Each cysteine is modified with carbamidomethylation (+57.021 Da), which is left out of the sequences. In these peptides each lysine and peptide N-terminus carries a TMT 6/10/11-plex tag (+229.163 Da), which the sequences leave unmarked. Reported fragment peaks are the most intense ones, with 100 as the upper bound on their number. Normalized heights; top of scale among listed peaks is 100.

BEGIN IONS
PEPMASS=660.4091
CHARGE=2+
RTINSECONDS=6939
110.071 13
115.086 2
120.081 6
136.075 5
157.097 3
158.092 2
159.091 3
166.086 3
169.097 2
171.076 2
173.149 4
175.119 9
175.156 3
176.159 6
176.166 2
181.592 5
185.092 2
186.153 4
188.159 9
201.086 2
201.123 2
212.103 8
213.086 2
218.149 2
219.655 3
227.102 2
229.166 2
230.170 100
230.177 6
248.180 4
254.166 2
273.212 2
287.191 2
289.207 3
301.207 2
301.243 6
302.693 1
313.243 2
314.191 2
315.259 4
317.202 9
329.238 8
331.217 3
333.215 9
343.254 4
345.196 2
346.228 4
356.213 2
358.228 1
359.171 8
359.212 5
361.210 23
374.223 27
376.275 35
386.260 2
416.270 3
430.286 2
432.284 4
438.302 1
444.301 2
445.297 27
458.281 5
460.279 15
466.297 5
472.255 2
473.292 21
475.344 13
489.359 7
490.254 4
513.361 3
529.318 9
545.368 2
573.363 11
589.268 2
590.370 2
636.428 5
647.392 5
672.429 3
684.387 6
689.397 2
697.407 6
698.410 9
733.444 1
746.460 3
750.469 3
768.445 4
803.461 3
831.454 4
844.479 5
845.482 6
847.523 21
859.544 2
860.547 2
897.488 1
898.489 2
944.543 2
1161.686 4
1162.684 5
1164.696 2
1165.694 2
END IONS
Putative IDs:
1) SGVPNFLK (secure)
Mods: only the fixed ones
Theoretical neutral mass: 1318.8015 Da
Backbone bonds with an ion: 7 of 7
Explained peaks: 120.081 F immonium; 230.170 whole tag; 289.207 a1; 317.202 b1; 346.228 a2; 356.213 b2-H2O; 359.171 int. PNF; 374.223 b2; 376.275 y1; 445.297 a3; 472.255 int. PNFL; 473.292 b3; 489.359 y2; 636.428 y3; 684.387 b5; 733.444 y4-NH3; 750.469 y4; 803.461 a6; 831.454 b6; 847.523 y5; 944.543 b7
Likely co-fragmented peptide: MVLVGDVK, charge 2, m/z 659.91; its peaks: 460.279 b2; 475.344 y2; 573.363 b3; 590.370 y3; 647.392 y4; 672.429 b4; 746.460 y5; 844.479 b6; 859.544 y6

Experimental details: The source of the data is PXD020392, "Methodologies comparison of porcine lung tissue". Taxon: Sus scrofa domesticus. Sample details: material: lung tissue; tmt mix: control and hydrogen sulfide inhalation lung samples; fraction: fraction 4. Proteins were digested with trypsin. The peptide ions were fragmented by HCD; the mass spectrometer was Orbitrap Fusion Lumos.